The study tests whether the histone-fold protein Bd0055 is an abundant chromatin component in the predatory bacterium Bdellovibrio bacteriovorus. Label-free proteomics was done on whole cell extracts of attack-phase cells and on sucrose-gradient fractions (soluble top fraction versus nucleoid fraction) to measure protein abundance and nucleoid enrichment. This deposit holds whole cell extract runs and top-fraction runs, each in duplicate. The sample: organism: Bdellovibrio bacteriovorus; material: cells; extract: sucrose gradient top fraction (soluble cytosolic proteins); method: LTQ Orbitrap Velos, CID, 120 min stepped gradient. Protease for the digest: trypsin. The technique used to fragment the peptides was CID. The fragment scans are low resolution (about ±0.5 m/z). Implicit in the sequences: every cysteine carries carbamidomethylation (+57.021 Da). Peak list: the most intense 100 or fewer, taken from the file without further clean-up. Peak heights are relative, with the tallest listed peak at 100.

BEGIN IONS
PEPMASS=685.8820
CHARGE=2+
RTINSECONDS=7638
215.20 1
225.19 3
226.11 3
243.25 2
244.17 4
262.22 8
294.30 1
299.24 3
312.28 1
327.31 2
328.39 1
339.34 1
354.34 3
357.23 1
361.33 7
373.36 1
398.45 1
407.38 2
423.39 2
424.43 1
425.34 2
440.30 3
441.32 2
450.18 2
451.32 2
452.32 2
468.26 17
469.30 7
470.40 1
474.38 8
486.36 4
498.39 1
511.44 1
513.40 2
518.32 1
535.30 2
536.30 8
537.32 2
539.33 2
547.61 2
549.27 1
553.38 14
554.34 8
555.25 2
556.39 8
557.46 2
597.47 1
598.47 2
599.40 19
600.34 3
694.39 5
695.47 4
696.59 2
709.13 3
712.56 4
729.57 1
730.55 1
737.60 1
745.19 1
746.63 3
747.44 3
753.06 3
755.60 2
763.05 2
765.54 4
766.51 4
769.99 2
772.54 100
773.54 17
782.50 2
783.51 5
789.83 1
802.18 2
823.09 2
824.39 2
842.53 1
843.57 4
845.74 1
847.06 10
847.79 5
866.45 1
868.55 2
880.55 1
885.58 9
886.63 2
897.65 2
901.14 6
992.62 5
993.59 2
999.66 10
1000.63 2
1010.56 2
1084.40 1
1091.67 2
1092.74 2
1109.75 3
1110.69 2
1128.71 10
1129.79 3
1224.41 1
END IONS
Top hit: EIENIIANLVDK
ID confidence: 0.99
Other candidates: none in contention
Monoisotopic mass: 1369.7453 Da
Precursor mass error: +3.0 ppm
Bond coverage: 9 of 11
Precursor neutral mass: 1369.749 Da
Order not shown by the fragments: E1-I2, D11-K12
Assignments: 772.54 (y7), 599.40 (b5), 468.26 (b4-H2O), 773.54 (y7 isotope), 1128.71 (y10), 999.66 (y9), 885.58 (y8), 474.38 (y4), 262.22 (y2), 361.33 (y3), 992.62 (b9-H2O), 694.39 (b6-H2O), 783.51 (b7), 766.51 (b7-NH3), 765.54 (b7-H2O), 244.17 (y2-H2O), 712.56 (b6), 486.36 (b4), 354.34 (b3-H2O), 600.34 (b5 isotope), 1109.75 (b10), 1129.79 (y10 isotope), 225.19 (b2-H2O), 1000.63 (y9 isotope), 886.63 (y8 isotope)